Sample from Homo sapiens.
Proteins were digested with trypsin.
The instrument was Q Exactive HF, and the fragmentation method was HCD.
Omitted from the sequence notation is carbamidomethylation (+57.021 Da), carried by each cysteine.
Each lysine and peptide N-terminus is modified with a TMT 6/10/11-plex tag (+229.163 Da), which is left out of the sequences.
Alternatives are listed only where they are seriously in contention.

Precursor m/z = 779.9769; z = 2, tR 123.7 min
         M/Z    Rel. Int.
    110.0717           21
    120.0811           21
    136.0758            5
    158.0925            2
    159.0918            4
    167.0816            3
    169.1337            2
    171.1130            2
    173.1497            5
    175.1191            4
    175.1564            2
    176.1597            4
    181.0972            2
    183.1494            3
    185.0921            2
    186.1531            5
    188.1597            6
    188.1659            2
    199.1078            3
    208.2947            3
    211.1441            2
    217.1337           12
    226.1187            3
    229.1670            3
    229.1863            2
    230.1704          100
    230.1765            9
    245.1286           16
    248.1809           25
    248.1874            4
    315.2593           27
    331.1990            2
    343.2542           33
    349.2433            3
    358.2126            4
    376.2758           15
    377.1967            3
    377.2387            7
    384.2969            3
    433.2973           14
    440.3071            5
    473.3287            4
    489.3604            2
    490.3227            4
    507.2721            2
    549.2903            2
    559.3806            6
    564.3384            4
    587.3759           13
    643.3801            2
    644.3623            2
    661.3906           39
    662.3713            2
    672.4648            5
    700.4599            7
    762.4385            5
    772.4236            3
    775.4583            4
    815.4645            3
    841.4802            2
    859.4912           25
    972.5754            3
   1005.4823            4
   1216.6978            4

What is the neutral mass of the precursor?
Take the m/z, subtract 1.00728, multiply what remains by 2, and you get 1557.939 Da.

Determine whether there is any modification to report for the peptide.
Negative.

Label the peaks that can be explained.
376.2758 y1, 433.2973 y2, 564.3384 y3, 661.3906 y4, 762.4385 y5, 859.4912 y6, 972.5754 y7, 1216.6978 y9, 343.2542 b1, 440.3071 b2, 587.3759 b3, 700.4599 b4, 643.3801 y4-H2O, 644.3623 y4-NH3, 841.4802 y6-H2O, 315.2593 a1, 559.3806 a3, 672.4648 a4, 171.1130 PT-CO internal, 181.0972 PT-H2O internal, 183.1494 LP-CO internal, 199.1078 PT internal, 211.1441 LP internal, 217.1337 PF-CO internal, 245.1286 PF internal, 358.2126 PFL internal, 120.0811 Imm-F, 230.1704 whole tag

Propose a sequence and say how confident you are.
LPFLPTPMGK
Estimated confidence: 99%

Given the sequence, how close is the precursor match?
Referenced to the computed m/z of 779.9752, the error is +2.2 ppm.